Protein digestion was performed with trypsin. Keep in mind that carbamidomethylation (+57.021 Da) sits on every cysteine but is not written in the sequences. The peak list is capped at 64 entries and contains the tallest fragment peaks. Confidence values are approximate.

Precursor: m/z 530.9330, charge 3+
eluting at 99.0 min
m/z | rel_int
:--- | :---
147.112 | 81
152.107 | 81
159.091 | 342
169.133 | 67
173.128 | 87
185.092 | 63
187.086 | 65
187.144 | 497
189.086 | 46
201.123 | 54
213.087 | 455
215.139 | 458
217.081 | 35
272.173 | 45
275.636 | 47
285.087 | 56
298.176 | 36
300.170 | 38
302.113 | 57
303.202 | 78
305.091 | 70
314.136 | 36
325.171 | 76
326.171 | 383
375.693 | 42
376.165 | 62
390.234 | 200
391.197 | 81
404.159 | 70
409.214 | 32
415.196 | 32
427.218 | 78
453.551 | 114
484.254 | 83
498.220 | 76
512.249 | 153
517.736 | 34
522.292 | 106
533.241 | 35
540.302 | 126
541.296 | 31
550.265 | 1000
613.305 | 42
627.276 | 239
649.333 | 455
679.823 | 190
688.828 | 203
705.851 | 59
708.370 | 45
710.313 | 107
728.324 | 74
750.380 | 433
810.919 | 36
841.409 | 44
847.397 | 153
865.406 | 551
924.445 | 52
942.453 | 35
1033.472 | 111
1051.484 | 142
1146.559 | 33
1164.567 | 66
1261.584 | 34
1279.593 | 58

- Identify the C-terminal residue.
  Lysine (K)

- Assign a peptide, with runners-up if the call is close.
  LTPDLWDTVCSGVK
P(correct): 99%

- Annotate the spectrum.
  550.265 [y5] | 865.406 [y8] | 187.144 [a2] | 215.139 [b2] | 213.087 [int(PD)] | 649.333 [y6] | 750.380 [y7] | 326.171 [int(PDL)] | 159.091 [imm. W] | 627.276 [int(PDLWD)] | 688.828 [y12(2+)] | 390.234 [y4] | 679.823 [y12-18(2+)] | 512.249 [int(PDLW)] | 847.397 [y8-18] | 1051.484 [y9] | 540.302 [b5] | 1033.472 [y9-18] | 522.292 [b5-18] | 173.128 [int(TV-28)] | 147.112 [y1] | 152.107 [y3(2+)] | 303.202 [y3] | 427.218 [b4] | 325.171 [y6(2+)] | 728.324 [int(PDLWDT)] | 404.159 [int(VCSG)] | 305.091 [int(CSG)] | 1164.567 [y10] | 185.092 [int(PD-28)] | 1279.593 [y11] | 302.113 [int(WD)] | 201.123 [int(TV)] | 924.445 [b8-18] | 275.636 [y5(2+)] | 189.086 [int(DT-28)] | 272.173 [int(LW-28)] | 708.370 [b6-18] | 841.409 [b7] | 375.693 [y7(2+)] | 300.170 [int(LW)] | 314.136 [int(TPD)] | 217.081 [int(DT)] | 942.453 [b8] | 533.241 [y5-17] | 1261.584 [y11-18] | 517.736 [y9-17(2+)] | 1146.559 [y10-18] | 415.196 [int(DLW)]

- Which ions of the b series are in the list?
  b2, b4, b5, b7 and b8.

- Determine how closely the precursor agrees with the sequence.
  Compared with the calculated m/z (530.9326), the error amounts to +0.8 ppm.

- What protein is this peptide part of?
  Protein TPLATE (TPLATE, F4J8D3), residues 70 to 83 (other genes whose proteins hold it: 1).